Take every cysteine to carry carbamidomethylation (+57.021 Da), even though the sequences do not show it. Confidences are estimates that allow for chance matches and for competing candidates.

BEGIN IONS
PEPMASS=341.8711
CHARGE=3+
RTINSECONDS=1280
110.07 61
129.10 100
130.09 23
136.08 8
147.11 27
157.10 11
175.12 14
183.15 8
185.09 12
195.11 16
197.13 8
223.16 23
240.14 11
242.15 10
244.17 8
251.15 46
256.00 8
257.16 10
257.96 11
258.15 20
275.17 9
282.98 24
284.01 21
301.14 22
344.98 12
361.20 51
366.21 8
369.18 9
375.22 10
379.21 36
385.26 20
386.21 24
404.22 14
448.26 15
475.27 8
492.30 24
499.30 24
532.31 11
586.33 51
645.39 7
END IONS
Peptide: HLQLKEQK
Confidence in the match: near certain, 99%
Mods: none; Formula: C45H78N14O13; Calculated monoisotopic mass: 1022.5873 Da; Error: +4.1 ppm; Matched intensity: 62%; Bonds covered: 6 of 7; Taxon: Homo sapiens; Residues whose order the peaks leave open: H1-L2
Identified fragments: H immonium 110.07, y1-H2O 129.10, y1-NH3 130.09, y1 147.11, a2 223.16, internal LQ 242.15, b2 251.15, y2-H2O 257.16, y2-NH3 258.15, y2 275.17, b3-H2O 361.20, b6-H2O++ 366.21, b6++ 375.22, b3 379.21, y3-H2O 386.21, y3 404.22, b4-NH3 475.27, b4 492.30, y4 532.31, y5 645.39

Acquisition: Source species: Homo sapiens. Proteins were cut into peptides with trypsin. Fragmentation was done with HCD.